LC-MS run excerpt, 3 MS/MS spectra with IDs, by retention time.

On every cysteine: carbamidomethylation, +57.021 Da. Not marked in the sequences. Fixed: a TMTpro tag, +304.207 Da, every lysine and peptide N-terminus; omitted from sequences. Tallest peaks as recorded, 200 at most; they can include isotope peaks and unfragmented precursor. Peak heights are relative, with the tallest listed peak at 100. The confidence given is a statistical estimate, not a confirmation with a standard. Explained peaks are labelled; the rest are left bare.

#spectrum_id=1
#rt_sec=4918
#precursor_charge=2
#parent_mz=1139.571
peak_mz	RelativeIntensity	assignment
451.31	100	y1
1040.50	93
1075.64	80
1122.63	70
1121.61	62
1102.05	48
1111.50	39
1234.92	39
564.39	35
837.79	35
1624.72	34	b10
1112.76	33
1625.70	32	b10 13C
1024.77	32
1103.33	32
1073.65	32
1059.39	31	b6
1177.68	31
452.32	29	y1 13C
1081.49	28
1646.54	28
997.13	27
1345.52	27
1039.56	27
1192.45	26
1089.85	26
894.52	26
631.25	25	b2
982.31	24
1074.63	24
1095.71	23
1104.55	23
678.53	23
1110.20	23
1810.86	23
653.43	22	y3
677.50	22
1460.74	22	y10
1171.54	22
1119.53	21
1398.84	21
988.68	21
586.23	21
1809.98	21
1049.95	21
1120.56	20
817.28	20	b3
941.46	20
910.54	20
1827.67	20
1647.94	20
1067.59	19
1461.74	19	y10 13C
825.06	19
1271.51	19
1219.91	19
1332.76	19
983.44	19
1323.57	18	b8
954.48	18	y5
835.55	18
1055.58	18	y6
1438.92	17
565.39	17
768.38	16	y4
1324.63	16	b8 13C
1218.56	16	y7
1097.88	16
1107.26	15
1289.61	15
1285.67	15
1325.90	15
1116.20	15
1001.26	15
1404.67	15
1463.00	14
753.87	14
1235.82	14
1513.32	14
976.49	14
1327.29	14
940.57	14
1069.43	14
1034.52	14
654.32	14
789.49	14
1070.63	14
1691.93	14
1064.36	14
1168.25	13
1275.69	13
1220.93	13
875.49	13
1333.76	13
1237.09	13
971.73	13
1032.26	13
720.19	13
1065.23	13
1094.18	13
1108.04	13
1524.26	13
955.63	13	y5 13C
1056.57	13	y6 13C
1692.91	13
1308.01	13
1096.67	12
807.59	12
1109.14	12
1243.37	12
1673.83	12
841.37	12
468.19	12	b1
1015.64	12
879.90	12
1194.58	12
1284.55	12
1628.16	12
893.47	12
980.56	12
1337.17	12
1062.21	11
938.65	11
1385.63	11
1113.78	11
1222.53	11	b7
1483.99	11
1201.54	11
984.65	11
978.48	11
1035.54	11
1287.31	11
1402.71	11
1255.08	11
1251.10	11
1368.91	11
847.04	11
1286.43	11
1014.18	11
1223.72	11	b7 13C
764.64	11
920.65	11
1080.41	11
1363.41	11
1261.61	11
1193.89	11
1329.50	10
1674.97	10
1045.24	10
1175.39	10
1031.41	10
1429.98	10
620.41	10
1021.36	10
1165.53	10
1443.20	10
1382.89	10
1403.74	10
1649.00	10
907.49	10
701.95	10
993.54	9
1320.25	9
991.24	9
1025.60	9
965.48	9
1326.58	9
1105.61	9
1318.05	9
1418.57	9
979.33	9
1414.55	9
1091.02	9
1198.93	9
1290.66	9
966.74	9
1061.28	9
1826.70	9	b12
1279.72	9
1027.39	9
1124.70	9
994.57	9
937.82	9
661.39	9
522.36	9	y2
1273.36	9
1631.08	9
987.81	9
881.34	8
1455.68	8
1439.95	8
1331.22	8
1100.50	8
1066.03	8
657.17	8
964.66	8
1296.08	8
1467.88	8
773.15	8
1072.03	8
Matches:
* YYWGGQYTWDMAK with an M+1 precursor [probable]

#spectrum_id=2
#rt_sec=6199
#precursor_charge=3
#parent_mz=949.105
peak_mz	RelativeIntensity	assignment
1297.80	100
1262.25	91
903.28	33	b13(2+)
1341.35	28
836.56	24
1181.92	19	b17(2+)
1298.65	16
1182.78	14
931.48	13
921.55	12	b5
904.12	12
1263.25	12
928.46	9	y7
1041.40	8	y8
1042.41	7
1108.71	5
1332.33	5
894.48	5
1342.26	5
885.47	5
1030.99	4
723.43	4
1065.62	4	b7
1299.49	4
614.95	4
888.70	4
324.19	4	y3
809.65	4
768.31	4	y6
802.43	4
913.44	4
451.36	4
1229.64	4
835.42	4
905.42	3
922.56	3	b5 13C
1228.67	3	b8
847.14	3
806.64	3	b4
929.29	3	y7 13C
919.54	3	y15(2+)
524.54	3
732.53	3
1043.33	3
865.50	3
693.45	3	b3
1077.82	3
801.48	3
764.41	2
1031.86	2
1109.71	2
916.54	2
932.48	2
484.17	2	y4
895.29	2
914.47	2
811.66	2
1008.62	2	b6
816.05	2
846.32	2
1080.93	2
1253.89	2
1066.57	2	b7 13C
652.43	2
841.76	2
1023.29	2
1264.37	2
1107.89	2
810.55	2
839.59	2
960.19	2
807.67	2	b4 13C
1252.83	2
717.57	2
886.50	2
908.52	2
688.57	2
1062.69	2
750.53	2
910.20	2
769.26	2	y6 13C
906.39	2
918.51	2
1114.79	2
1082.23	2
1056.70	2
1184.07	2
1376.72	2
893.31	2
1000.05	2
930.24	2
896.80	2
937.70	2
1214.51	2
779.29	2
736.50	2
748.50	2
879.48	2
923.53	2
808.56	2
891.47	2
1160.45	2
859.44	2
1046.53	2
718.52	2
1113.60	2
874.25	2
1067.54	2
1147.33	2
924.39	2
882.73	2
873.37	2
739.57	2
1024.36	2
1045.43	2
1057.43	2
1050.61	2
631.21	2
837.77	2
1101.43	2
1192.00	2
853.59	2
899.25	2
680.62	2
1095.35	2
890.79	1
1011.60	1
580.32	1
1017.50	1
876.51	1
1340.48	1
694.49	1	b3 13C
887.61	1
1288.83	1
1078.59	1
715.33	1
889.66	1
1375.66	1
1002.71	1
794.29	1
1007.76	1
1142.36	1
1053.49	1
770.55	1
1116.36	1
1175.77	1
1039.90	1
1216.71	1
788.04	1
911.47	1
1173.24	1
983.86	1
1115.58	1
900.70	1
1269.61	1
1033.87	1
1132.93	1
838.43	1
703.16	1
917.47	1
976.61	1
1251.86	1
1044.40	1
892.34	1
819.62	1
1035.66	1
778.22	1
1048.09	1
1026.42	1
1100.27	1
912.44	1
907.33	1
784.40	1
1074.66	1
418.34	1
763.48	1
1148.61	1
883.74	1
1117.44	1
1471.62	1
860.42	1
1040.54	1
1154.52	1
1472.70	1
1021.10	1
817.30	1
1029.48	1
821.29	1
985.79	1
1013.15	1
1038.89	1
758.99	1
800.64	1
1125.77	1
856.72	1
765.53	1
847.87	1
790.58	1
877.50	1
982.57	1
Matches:
* QFLLDSGYFSDNILCHFCASM[Oxidation] [secure]

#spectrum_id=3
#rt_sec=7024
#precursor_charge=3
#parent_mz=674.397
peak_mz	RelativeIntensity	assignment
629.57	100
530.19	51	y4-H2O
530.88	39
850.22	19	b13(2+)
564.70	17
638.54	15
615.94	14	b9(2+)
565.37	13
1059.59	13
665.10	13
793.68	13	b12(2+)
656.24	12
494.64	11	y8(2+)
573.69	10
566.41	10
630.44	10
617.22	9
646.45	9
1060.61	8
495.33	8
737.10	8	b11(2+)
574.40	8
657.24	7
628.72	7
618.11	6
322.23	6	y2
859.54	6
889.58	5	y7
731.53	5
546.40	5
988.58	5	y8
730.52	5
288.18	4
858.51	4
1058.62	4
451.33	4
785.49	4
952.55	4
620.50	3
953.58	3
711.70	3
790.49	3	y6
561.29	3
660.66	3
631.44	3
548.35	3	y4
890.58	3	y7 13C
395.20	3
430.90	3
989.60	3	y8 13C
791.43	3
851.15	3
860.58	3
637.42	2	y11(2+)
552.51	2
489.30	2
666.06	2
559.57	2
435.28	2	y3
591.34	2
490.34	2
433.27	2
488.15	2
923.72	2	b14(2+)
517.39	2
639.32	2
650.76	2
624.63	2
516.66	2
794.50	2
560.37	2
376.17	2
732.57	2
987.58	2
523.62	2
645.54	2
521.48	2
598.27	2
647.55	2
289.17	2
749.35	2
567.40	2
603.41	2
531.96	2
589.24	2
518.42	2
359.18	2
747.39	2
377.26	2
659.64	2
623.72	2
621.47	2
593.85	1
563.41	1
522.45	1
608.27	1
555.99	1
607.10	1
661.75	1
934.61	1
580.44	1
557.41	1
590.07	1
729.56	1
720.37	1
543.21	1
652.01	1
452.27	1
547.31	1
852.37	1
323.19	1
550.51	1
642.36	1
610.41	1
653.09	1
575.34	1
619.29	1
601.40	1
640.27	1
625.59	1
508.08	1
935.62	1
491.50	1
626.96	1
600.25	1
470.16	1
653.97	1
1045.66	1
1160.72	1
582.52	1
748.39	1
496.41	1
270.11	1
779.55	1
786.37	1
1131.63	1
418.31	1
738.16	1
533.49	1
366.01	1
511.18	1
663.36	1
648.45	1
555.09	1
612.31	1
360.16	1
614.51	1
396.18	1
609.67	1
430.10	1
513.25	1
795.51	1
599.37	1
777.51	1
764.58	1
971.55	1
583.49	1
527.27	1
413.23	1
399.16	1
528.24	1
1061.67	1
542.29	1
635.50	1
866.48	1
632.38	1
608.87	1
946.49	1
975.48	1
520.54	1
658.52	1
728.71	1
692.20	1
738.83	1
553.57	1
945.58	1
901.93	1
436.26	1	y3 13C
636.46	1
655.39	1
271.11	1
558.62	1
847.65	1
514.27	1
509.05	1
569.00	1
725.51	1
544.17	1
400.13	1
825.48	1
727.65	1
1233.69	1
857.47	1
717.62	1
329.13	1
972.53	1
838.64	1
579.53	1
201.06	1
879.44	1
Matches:
* LSQNLDGVVIELLFR with an M+1 precursor [secure]

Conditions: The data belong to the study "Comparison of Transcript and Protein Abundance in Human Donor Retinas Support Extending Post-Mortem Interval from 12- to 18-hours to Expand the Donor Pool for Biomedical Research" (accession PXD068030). Sample from Homo sapiens. Enzyme: trypsin. MS/MS on Orbitrap Eclipse, fragmentation by CID. Fragments were measured at unit resolution, so match them within 0.5 m/z.